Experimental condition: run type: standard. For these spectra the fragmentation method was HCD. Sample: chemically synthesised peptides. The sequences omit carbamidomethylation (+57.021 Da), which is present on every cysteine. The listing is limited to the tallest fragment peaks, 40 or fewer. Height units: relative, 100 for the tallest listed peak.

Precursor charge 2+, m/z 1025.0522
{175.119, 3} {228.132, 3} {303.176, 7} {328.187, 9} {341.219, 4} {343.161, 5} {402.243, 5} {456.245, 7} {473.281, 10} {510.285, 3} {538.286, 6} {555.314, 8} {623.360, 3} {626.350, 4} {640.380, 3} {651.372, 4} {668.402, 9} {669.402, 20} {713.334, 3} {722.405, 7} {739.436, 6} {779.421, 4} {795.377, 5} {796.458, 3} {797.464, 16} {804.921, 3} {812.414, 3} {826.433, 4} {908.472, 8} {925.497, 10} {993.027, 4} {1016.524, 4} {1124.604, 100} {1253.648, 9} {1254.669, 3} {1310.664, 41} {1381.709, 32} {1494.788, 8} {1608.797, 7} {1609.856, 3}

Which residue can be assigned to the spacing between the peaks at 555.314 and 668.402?
With a residue mass of 113.084, leucine or isoleucine (L/I) matches the gap of 113.088.

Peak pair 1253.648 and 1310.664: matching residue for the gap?
Gap of 57.016 observed, consistent with residue mass 57.021 for glycine (G).

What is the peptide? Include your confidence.
LVDLNLAGEPTEGAPVAVQR - confident

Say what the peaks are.
175.119 is y1, 228.132 is internal LN, 303.176 is y2, 328.187 is b3, 341.219 is internal LNL, 343.161 is internal DLN, 402.243 is y3, 456.245 is internal DLNL, 473.281 is y4, 538.286 is b5-NH3, 555.314 is b5, 651.372 is b6-NH3, 668.402 is b6, 669.402 is y6, 722.405 is b7-NH3, 739.436 is b7, 779.421 is b8-NH3, 796.458 is b8, 797.464 is y8, 804.921 is y16++, 908.472 is b9-NH3, 925.497 is b9, 1016.524 is precursor-NH3++, 1124.604 is y11, 1253.648 is y12, 1310.664 is y13, 1381.709 is y14, 1494.788 is y15

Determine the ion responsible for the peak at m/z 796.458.
The peak at m/z 796.458 comes from b8, that is, the first 8 residues (LVDLNLAG), charge 1+.

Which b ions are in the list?
b3, b5, b6, b7, b8 and b9.

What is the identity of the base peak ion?
The signal at m/z 1124.604 is annotated y11: the last 11 residues (PTEGAPVAVQR), charge 1+.